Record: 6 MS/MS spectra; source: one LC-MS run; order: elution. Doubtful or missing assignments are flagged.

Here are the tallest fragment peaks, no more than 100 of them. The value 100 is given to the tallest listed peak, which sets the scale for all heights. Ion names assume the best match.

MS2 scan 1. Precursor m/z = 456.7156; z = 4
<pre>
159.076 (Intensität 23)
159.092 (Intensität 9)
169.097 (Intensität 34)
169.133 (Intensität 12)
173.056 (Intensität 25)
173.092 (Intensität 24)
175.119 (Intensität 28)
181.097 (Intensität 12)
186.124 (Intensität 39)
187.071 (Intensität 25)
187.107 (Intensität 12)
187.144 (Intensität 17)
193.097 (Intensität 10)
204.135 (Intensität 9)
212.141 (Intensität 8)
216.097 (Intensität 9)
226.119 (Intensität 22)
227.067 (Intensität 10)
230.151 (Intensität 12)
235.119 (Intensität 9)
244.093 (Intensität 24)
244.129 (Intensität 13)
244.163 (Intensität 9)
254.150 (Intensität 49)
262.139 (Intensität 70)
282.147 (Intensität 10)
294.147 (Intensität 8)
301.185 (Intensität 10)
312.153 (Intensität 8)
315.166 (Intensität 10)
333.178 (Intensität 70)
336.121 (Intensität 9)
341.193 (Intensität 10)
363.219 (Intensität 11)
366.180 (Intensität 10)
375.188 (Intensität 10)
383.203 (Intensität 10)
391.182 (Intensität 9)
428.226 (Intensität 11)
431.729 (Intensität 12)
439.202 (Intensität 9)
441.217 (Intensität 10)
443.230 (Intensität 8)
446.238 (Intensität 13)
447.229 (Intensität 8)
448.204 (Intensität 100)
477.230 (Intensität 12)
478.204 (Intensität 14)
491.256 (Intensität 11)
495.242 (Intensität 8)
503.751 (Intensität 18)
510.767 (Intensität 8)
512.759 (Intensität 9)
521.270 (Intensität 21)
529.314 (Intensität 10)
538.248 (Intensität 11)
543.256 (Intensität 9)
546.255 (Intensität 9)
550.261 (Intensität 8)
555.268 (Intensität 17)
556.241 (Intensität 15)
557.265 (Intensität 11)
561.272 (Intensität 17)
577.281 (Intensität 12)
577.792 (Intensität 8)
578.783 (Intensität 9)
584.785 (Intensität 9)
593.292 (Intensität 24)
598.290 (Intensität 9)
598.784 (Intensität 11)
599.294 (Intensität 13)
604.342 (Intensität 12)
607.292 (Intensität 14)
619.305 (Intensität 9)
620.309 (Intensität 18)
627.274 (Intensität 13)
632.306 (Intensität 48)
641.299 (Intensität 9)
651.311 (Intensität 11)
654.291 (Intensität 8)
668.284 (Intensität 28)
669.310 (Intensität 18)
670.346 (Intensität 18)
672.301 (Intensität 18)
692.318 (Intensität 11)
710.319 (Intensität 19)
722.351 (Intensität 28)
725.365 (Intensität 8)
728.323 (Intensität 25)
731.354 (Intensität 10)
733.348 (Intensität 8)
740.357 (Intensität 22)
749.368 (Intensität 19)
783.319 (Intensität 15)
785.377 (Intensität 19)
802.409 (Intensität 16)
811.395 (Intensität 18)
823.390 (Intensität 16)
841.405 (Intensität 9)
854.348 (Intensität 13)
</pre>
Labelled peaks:
- y2, 262.139
- y3, 333.178
- y4, 448.204
- y6, 668.284
- y11 2+, 641.299
- b2, 173.056
- b4, 428.226
- b5, 543.256
- b6, 672.301
- b7, 785.377
- b10 2+, 578.783
- b11 2+, 607.292
- y3-H2O, 315.166
- y11-H2O 2+, 632.306
- b6-H2O, 654.291
- b8-H2O 2+, 477.230
- b9-H2O 2+, 512.759
- b11-H2O 2+, 598.290
- b11-NH3 2+, 598.784
- a3, 244.129
- int GYD, 336.121
Hits:
- DGVRDELK[Carboxymethyl]ANGYDADK, probability 0.70

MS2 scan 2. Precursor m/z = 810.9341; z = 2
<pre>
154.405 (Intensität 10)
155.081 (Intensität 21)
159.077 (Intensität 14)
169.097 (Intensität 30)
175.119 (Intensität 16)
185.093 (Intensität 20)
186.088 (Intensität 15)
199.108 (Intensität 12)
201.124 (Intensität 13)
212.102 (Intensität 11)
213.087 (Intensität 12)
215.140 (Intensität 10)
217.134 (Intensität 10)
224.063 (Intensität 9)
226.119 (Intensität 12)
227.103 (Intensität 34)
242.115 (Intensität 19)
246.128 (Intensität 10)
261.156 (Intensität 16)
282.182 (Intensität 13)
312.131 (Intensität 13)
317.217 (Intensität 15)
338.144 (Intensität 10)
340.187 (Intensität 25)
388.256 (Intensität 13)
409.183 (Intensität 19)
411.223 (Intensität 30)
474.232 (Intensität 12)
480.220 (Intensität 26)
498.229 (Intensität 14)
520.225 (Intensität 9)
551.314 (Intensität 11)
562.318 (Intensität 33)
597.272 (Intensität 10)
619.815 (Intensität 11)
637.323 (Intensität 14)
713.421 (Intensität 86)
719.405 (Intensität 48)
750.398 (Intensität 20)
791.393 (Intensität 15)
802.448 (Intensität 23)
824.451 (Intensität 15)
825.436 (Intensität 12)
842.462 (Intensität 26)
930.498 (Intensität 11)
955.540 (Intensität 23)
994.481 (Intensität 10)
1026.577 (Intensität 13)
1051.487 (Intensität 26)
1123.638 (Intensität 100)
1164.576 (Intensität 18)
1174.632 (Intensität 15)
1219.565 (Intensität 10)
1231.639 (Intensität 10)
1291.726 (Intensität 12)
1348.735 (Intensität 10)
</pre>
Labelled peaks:
- y2, 261.156
- y6, 713.421
- y7, 842.462
- y8, 955.540
- y9, 1026.577
- y10, 1123.638
- y10 2+, 562.318
- y12, 1291.726
- y13, 1348.735
- b3, 186.088
- b7, 498.229
- y7-H2O, 824.451
- y7-NH3, 825.436
- b5-H2O, 312.131
- b6-H2O, 409.183
- b7-H2O, 480.220
- int GP, 155.081
- int AS, 159.077
- int PA, 169.097
- int EP-CO, 199.108
- int GPA, 226.119
- int EP, 227.103
- int SGP, 242.115
- int PAI, 282.182
- int IEP, 340.187
- int PAIE, 411.223
- int PAIEPE, 637.323
Hits:
- GGASGPAPAIEPELLNK, probability 0.99

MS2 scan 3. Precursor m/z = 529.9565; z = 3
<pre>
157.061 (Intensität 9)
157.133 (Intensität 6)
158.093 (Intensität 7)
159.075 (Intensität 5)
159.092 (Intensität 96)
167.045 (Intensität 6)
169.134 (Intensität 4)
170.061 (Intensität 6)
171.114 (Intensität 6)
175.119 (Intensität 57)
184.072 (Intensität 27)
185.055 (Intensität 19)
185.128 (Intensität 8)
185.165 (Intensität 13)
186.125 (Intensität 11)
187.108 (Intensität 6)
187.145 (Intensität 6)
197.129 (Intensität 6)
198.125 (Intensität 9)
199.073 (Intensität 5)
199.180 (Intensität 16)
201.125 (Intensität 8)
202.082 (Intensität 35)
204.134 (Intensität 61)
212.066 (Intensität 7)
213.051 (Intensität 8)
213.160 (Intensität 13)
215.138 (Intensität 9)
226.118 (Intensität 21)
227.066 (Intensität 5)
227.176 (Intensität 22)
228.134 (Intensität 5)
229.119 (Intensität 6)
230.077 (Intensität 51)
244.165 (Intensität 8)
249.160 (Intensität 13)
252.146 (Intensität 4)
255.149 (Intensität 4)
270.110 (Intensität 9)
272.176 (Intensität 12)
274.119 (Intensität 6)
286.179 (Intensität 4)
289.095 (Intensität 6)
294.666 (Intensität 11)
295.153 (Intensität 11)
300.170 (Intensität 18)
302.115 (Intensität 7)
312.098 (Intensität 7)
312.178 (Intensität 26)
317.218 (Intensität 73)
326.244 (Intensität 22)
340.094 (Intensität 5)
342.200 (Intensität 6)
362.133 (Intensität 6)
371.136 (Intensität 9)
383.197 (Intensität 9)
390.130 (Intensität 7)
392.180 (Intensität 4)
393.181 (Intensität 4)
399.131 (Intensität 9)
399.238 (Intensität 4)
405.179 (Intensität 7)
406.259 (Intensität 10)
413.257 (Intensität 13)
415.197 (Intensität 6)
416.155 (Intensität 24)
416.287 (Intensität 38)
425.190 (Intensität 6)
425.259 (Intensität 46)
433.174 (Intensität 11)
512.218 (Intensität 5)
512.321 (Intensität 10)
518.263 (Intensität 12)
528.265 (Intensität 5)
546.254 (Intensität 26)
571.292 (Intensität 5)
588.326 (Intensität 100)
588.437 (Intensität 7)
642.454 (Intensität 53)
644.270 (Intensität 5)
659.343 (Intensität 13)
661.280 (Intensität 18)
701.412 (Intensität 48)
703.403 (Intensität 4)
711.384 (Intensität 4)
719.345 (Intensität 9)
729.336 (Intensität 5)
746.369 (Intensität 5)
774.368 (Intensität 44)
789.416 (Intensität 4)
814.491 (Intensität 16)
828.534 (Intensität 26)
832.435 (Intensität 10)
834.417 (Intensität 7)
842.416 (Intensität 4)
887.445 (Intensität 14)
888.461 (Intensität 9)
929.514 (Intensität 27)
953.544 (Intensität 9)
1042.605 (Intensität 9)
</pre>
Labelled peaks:
- y1, 175.119
- y2, 312.178
- y3, 425.259
- y4, 588.326
- y4 2+, 294.666
- y5, 701.412
- y6, 814.491
- y7, 929.514
- y8, 1042.605
- b2, 185.128
- b4, 383.197
- b5, 546.254
- b6, 659.343
- b7, 774.368
- b8, 887.445
- y1-NH3, 158.093
- y2-NH3, 295.153
- y4-NH3, 571.292
- y6-NH3 2+, 399.238
- a2, 157.133
- a5, 518.263
- a7, 746.369
- int AT[Dehydrated]D, 270.110
- int IDI, 342.200
- int T[Dehydrated]DY, 362.133
- int DYI, 392.180
- int AT[Dehydrated]DY, 433.174
Hits:
- LAT[Dehydrated]DYIDILYLHR, probability 0.55
- LATD[Dehydrated]YIDILYLHR, probability 0.35
The site of the modification is ambiguous.

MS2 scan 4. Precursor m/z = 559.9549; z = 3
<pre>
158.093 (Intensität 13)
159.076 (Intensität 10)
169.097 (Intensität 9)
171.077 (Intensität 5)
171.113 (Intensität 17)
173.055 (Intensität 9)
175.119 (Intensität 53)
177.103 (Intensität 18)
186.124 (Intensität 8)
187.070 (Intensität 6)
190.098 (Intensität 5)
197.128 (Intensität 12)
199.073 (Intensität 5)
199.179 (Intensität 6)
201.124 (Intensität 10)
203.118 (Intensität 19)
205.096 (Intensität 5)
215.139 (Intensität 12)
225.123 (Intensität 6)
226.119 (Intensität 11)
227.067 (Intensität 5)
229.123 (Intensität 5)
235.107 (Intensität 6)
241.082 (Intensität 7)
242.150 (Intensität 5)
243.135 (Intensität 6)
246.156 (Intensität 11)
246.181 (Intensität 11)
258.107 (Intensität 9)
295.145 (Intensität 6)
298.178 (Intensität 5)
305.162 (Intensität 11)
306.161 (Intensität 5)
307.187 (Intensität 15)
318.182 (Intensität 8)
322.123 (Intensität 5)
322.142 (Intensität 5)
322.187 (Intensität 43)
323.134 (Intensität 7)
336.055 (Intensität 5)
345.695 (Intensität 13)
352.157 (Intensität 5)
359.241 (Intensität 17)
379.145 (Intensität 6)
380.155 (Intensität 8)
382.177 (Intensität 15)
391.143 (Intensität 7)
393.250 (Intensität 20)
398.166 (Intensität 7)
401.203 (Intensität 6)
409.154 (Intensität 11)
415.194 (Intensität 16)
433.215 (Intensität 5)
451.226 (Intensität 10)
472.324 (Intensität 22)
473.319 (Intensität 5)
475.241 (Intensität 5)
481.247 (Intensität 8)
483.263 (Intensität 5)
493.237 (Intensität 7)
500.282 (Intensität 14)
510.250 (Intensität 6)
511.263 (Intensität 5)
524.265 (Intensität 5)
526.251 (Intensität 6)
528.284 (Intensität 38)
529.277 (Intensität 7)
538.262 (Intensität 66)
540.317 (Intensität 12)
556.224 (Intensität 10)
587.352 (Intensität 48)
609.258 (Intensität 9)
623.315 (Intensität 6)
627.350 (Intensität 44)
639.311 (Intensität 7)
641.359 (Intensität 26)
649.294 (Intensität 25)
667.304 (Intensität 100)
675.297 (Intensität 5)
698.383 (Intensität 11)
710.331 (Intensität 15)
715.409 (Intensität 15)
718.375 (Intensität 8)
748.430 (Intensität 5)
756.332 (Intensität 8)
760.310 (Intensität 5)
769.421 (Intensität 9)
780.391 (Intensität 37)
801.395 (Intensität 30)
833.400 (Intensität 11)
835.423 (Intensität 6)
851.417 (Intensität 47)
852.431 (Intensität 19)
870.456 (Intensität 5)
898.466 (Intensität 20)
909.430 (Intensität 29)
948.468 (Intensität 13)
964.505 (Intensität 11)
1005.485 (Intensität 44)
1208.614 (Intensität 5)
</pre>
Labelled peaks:
- y1, 175.119
- y2, 322.187
- y3, 451.226
- y3 2+, 226.119
- y4, 538.262
- y5, 667.304
- y6, 780.391
- y7, 909.430
- b4, 415.194
- b6, 641.359
- b7, 769.421
- b8, 898.466
- y1-NH3, 158.093
- y2-NH3, 305.162
- y3-H2O, 433.215
- y5-H2O, 649.294
- b4-NH3, 398.166
Hits:
- GNGK[Carboxymethyl]IIQELESEFR, probability 0.65

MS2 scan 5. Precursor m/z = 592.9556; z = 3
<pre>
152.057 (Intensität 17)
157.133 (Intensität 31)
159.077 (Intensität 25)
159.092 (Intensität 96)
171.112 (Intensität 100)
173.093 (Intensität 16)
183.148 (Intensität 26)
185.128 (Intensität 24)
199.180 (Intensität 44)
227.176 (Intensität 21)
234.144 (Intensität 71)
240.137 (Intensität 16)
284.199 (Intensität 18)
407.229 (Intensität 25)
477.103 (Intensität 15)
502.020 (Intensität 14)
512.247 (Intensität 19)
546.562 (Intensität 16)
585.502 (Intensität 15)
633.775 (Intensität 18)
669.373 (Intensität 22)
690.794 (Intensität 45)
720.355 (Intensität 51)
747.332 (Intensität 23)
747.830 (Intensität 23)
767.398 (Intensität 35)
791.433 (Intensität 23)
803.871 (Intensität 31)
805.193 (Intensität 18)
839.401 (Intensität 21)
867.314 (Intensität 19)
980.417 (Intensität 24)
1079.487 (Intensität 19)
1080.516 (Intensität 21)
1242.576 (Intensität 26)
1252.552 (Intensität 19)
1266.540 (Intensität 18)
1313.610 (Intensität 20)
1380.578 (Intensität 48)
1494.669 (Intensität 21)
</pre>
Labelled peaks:
- y2, 234.144
- y4, 512.247
- y8, 980.417
- y9, 1079.487
- y12, 1380.578
- y12 2+, 690.794
- y13 2+, 747.332
- y14 2+, 803.871
- y15 2+, 839.401
- b2, 171.112
- b3, 284.199
- y13 2+ isotope, 747.830
Hits:
- VALLDGEVIDSMFMSK + a sodium ion in place of a proton (+21.982 Da) (site open), probability 0.90

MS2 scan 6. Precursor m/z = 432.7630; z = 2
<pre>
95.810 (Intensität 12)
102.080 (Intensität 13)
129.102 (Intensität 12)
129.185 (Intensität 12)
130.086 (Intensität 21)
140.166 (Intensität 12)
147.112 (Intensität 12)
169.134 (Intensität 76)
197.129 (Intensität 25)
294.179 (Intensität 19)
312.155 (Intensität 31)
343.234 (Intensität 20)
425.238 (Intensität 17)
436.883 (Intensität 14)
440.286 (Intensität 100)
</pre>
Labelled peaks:
- y1, 147.112
- y3, 343.234
- y4, 440.286
- b2, 197.129
- b3, 312.155
- b4, 425.238
- y1-H2O, 129.102
- y1-NH3, 130.086
- a2, 169.134
- int PPV, 294.179
Hits:
- PVDIPPVK, probability 0.99

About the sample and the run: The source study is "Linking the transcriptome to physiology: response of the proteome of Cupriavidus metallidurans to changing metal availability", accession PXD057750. Taxonomy: Cupriavidus metallidurans CH34. Conditions of this sample: medium: Tris-buffered mineral salt medium with sodium gluconate. The digest was prepared with trypsin. Acquisition: HCD on Orbitrap Exploris 480.